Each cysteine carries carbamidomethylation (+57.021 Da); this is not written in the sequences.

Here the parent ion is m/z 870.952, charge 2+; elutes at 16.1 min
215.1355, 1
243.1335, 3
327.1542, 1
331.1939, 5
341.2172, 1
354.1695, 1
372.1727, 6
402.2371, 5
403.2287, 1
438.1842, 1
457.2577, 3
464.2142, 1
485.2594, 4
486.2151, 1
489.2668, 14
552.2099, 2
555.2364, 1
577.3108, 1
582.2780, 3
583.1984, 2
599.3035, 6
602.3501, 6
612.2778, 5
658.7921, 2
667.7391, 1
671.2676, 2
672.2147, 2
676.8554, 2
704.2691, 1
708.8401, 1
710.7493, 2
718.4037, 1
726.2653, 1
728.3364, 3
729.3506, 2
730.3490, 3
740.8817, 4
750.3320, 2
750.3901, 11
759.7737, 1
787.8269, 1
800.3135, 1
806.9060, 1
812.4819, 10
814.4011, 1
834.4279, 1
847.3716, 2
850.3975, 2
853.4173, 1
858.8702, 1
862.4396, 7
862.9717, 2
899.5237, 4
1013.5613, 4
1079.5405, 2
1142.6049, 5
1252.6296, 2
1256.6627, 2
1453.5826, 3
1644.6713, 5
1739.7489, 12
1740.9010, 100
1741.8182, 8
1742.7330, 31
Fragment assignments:
- 331.19: y3
- 402.24: y4
- 489.27: y5
- 602.35: y6
- 812.48: y8
- 899.52: y9
- 1013.56: y10
- 1142.60: y11
- 1256.66: y12
- 814.40: y15(2+)
- 243.13: b2
- 372.17: b3
- 485.26: b4
- 599.30: b5
- 728.34: b6
- 1252.63: b11
- 676.86: y13-NH3(2+)
- 740.88: y14-H2O(2+)
- 354.17: b3-H2O
- 582.28: b5-NH3
- 215.14: a2
- 862.44: prec-NH3(2+)
- 1740.90: prec
- 486.22: internal EEIN
Proposed peptides:
1. IEEINENSPLLSAPSK, probability 0.99
Chemical formula: C75H125N19O28
Monoisotopic mass: 1739.8941 Da
Matched intensity: 61%
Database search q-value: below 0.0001
Protein match: Vacuolar basic amino acid transporter 4 (VBA4, Q04602)
Protein positions: 55-70
Order not shown by the fragments: P9-L10, P14-K16

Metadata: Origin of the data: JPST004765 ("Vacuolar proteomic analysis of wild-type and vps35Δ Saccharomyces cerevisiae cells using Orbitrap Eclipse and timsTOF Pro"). Sampled organism(s): Saccharomyces cerevisiae. Recorded for this sample: strain: BY4741; material: isolated vacuoles; genotype: wild type; time: stationary phase. Protease used: trypsin.